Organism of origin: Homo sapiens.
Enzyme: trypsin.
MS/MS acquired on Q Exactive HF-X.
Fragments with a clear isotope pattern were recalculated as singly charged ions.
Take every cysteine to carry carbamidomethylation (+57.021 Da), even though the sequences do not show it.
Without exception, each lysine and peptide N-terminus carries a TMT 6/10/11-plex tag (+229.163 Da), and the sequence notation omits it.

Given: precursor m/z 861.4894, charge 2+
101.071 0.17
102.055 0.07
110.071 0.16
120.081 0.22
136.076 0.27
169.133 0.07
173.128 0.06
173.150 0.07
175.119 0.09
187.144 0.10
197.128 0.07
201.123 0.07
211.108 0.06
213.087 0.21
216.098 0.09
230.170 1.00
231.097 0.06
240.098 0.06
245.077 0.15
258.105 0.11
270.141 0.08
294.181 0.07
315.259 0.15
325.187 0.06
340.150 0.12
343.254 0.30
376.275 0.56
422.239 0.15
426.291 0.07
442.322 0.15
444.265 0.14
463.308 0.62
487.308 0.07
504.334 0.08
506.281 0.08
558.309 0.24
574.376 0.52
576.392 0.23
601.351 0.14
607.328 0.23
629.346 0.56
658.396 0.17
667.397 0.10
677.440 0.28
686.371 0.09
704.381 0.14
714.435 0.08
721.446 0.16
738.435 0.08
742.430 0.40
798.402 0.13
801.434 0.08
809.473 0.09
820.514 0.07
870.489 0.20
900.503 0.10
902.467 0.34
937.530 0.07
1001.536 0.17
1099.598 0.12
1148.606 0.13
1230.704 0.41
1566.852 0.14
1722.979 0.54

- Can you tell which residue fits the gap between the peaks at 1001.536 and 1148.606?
  The gap is 147.070, which matches phenylalanine (F), residue mass 147.068.

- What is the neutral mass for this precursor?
  Multiplying (m/z − 1.00728) by 2 gives a neutral mass of 1720.964 Da.

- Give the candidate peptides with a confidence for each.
  1. LVTDEDVFPTK 0.99

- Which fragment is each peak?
  intact tag = 230.170 | y1 = 376.275 | y3 = 574.376 | b6 = 902.467 | b1 = 343.254 | immonium F = 120.081 | b7 = 1001.536 | b4 = 658.396 | y4 = 721.446 | b2 = 442.322 | a1 = 315.259 | b8 = 1148.606 | y5 = 820.514 | immonium E = 102.055

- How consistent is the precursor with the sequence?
  m/z (calc) = 861.4899; error = -0.6 ppm.

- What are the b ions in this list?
  b1, b2, b4, b6, b7 and b8.

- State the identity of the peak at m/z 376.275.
  The peak at m/z 376.275 is the ion y1, which here means the last residue (K), charge 1+.

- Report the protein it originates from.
  MOB kinase activator 2 (MOB2, Q70IA6), residues 121 to 131.